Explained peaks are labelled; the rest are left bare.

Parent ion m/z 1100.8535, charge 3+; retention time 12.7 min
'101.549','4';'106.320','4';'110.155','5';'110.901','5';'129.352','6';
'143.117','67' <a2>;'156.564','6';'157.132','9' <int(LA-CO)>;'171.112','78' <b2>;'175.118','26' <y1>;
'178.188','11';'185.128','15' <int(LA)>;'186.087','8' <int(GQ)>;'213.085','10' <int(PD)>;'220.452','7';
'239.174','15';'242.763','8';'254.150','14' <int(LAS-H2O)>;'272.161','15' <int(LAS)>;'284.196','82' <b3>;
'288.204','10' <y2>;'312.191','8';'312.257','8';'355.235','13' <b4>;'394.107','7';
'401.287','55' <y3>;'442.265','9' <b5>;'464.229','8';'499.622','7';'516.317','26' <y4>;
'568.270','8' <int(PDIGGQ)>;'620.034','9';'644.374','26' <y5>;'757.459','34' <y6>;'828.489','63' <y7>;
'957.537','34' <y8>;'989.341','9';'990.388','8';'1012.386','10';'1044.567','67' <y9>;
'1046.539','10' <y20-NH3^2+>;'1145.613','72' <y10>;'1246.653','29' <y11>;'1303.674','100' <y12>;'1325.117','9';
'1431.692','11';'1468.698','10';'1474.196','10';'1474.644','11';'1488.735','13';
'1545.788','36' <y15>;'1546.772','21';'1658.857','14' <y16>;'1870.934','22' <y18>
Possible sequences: {"AVLASMDNENM[Oxidation]HTPDIGGQGTTSEAIQDIIR": 0.50, "AVLASM[Oxidation]DNENMHTPDIGGQGTTSEAIQDIIR": 0.45}

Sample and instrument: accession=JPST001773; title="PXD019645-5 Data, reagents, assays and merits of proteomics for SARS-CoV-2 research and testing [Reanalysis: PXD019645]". Protease: trypsin. The instrument was Orbitrap Fusion Lumos.